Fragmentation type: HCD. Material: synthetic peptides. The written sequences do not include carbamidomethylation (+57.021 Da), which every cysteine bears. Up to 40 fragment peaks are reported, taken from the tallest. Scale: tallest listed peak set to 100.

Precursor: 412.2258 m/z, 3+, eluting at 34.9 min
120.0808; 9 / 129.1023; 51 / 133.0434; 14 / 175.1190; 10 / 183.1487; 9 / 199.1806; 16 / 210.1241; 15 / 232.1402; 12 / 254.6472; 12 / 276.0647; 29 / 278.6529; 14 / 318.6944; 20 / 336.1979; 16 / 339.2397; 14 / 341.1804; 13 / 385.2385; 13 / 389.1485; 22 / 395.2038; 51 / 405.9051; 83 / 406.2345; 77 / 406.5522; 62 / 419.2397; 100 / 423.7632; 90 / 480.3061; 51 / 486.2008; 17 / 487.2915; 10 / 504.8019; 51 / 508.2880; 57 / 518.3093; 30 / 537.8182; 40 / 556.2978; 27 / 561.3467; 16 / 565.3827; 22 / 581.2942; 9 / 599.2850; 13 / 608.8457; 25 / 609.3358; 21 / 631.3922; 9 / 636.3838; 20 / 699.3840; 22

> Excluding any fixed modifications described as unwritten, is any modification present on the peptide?
None.

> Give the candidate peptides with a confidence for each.
CDLPIKIYGR, confident, 99%

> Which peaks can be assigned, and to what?
y1 (175.1190), y2 (232.1402), y3 (395.2038), y4 (508.2880), y4++ (254.6472), y5 (636.3838), y5++ (318.6944), y7++ (423.7632), y8++ (480.3061), y9++ (537.8182), b2 (276.0647), b3 (389.1485), b4 (486.2008), b5 (599.2850), a1 (133.0434), p-NH3+++ (406.5522), internal PIK (339.2397)

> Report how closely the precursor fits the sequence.
Referenced to the computed m/z of 412.2253, the error is +1.3 ppm.

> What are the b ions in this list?
b2, b3, b4 and b5.

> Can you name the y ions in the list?
y1, y2, y3, y4, y5, y7, y8 and y9.